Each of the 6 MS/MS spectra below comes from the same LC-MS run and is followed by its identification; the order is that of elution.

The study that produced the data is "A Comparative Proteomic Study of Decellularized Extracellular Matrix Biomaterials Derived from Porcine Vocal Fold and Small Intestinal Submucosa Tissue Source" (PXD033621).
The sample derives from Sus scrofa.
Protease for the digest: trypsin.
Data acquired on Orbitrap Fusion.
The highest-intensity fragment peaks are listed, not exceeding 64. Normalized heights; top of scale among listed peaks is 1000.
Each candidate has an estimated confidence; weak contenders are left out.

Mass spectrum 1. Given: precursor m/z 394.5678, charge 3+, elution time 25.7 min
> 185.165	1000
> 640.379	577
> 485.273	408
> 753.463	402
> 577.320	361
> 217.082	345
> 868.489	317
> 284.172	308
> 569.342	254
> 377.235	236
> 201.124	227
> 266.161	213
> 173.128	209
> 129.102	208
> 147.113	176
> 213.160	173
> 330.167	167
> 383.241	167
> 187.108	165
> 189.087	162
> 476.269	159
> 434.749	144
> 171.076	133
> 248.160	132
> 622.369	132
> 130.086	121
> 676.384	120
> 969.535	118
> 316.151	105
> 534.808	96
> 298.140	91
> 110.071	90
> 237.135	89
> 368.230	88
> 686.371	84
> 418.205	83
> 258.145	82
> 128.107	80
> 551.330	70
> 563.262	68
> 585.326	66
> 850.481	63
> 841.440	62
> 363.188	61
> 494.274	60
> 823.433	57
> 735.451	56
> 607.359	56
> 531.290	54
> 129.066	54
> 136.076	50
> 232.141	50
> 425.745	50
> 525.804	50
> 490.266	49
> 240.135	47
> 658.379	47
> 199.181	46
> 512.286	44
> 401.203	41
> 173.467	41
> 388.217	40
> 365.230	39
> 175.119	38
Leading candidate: IVTHKDDLIK
Est. probability: 90%
Peak annotations:
| m/z | ion |
|---|---|
| 147.113 | y1 |
| 868.489 | y7 |
| 434.749 | y7(2+) |
| 969.535 | y8 |
| 485.273 | y8(2+) |
| 534.808 | y9(2+) |
| 213.160 | b2 |
| 129.102 | y1-H2O |
| 130.086 | y1-NH3 |
| 585.326 | y5-H2O |
| 850.481 | y7-H2O |
| 425.745 | y7-H2O(2+) |
| 476.269 | y8-H2O(2+) |
| 525.804 | y9-H2O(2+) |
| 676.384 | b6-H2O |
| 185.165 | a2 |
| 110.071 | Imm-H |

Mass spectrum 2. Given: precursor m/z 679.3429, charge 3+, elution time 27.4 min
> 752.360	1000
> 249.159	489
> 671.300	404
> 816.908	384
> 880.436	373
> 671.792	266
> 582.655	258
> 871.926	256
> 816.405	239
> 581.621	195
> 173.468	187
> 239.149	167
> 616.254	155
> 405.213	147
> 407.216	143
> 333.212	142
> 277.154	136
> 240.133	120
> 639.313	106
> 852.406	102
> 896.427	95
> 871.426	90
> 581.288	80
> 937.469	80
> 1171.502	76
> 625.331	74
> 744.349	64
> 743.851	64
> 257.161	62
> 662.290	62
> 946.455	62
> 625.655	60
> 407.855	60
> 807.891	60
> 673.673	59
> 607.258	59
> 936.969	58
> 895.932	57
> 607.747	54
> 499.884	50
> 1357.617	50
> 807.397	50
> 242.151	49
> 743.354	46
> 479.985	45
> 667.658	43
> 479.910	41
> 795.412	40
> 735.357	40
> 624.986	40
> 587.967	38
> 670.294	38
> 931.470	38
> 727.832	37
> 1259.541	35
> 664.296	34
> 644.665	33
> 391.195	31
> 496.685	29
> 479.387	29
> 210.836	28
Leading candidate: YIQKPENRPC[Carboxymethyl]SITDSVK
Est. probability: 90%
Peak annotations:
| m/z | ion |
|---|---|
| 333.212 | y3 |
| 639.313 | y11(2+) |
| 752.360 | y13(2+) |
| 816.405 | y14(2+) |
| 880.436 | y15(2+) |
| 936.969 | y16(2+) |
| 624.986 | y16(3+) |
| 277.154 | b2 |
| 405.213 | b3 |
| 852.406 | b14(2+) |
| 895.932 | b15(2+) |
| 743.354 | y13-H2O(2+) |
| 743.851 | y13-NH3(2+) |
| 807.397 | y14-H2O(2+) |
| 807.891 | y14-NH3(2+) |
| 871.426 | y15-H2O(2+) |
| 871.926 | y15-NH3(2+) |
| 1357.617 | b11-NH3 |
| 735.357 | b12-H2O(2+) |
| 249.159 | a2 |
| 673.673 | precursor-NH3(3+) |
| 242.151 | int. IQ |
| 257.161 | int. QK |
| 744.349 | y13-NH3(2+)+i |
| 816.908 | y14(2+)+i |
| 896.427 | b15(2+)+i |
| 937.469 | y16(2+)+i |

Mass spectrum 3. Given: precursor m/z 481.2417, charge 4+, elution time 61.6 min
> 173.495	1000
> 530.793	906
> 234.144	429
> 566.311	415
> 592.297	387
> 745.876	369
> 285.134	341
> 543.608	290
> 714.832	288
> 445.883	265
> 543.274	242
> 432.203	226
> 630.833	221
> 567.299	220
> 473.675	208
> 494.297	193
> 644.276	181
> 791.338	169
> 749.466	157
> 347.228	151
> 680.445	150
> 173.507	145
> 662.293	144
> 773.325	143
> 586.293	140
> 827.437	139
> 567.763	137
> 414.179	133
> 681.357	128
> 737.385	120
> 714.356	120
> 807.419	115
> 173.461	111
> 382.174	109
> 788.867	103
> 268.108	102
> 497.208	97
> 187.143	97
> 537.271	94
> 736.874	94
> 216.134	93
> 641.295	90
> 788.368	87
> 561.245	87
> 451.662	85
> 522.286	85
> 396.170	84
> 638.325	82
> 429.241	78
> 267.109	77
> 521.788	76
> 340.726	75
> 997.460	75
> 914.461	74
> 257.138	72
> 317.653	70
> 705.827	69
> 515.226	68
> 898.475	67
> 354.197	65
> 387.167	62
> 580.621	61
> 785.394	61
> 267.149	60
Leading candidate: FFHETEAPRPTDFLSK
Est. probability: 99%
Peak annotations:
| m/z | ion |
|---|---|
| 234.144 | y2 |
| 347.228 | y3 |
| 494.297 | y4 |
| 807.419 | y7 |
| 530.793 | y9(2+) |
| 354.197 | y9(3+) |
| 566.311 | y10(2+) |
| 630.833 | y11(2+) |
| 681.357 | y12(2+) |
| 745.876 | y13(2+) |
| 543.274 | y14(3+) |
| 592.297 | y15(3+) |
| 432.203 | b3 |
| 561.245 | b4 |
| 662.293 | b5 |
| 791.338 | b6 |
| 396.170 | b6(2+) |
| 714.832 | b12(2+) |
| 788.368 | b13(2+) |
| 216.134 | y2-H2O |
| 521.788 | y9-H2O(2+) |
| 736.874 | y13-H2O(2+) |
| 644.276 | b5-H2O |
| 773.325 | b6-H2O |
| 387.167 | b6-H2O(2+) |
| 705.827 | b12-H2O(2+) |
| 267.149 | a2 |
| 257.138 | int. FH-CO |
| 267.109 | int. HE |
| 285.134 | int. FH |
| 414.179 | int. FHE |
| 515.226 | int. FHET |
| 714.356 | int. PRPTDF |
| 522.286 | y9-H2O(2+)+i |
| 543.608 | y14(3+)+i |
| 788.867 | b13(2+)+i |

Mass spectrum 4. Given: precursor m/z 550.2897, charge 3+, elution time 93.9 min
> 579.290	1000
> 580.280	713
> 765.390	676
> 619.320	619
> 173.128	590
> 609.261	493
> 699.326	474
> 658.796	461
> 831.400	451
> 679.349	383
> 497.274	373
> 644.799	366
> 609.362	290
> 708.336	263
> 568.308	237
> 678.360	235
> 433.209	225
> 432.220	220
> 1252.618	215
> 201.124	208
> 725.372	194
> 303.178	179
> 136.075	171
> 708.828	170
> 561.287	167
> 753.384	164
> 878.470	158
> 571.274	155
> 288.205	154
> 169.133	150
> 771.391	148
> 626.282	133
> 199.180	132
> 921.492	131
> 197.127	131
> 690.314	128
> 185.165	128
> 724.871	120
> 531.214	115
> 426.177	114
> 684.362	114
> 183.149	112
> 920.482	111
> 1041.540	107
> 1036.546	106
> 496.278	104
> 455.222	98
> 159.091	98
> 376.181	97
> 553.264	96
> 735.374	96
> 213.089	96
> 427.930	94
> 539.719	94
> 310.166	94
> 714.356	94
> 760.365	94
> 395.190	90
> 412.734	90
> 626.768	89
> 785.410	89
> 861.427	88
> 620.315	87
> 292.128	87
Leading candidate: SLPVSESALSVFEQR
Est. probability: 99%
Peak annotations:
| m/z | ion |
|---|---|
| 303.178 | y2 |
| 432.220 | y3 |
| 579.290 | y4 |
| 678.360 | y5 |
| 765.390 | y6 |
| 878.470 | y7 |
| 1036.546 | y9 |
| 1252.618 | y11 |
| 724.871 | y13(2+) |
| 201.124 | b2 |
| 771.391 | b8 |
| 753.384 | b8-H2O |
| 173.128 | a2 |
| 571.274 | int. PVSESA |
| 725.372 | y13(2+)+i |

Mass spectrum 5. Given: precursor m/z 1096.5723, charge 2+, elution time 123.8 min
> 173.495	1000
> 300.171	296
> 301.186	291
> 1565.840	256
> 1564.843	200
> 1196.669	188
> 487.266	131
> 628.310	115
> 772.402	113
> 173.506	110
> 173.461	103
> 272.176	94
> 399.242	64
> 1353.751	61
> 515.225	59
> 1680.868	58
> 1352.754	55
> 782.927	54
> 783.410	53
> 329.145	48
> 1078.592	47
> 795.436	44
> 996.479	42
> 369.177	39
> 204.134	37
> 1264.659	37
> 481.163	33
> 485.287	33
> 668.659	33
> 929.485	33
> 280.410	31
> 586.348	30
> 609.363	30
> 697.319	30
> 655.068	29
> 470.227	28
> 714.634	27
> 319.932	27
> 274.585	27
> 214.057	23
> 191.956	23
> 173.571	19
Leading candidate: IWVNDPDGVTPLIGEVWPGK
Est. probability: 90%
Peak annotations:
| m/z | ion |
|---|---|
| 204.134 | y2 |
| 301.186 | y3 |
| 487.266 | y4 |
| 772.402 | y7 |
| 1196.669 | y11 |
| 1352.754 | y13 |
| 1564.843 | y15 |
| 782.927 | y15(2+) |
| 300.171 | b2 |
| 399.242 | b3 |
| 628.310 | b5 |
| 996.479 | b9 |
| 1078.592 | y10-NH3 |
| 272.176 | a2 |
| 329.145 | int. VND |
| 369.177 | int. PDGV |
| 470.227 | int. PDGVT |
| 515.225 | int. WVND |
| 609.363 | int. PLIGEV |
| 1353.751 | y13+i |
| 1565.840 | y15+i |

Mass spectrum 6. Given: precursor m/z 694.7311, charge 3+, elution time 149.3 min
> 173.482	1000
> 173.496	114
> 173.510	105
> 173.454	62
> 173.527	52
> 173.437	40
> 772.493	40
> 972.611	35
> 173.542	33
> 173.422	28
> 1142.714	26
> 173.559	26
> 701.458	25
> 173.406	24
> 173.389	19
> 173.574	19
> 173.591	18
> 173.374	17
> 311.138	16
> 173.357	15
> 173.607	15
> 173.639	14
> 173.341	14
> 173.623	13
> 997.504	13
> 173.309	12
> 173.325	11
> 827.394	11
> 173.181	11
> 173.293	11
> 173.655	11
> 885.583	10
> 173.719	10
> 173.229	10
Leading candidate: EAQLAAENLGISLATLLLNK
Est. probability: 90%
Peak annotations:
| m/z | ion |
|---|---|
| 701.458 | y6 |
| 772.493 | y7 |
| 885.583 | y8 |
| 972.611 | y9 |
| 1142.714 | y11 |
| 827.394 | b8 |
| 997.504 | b10 |
| 311.138 | b3-H2O |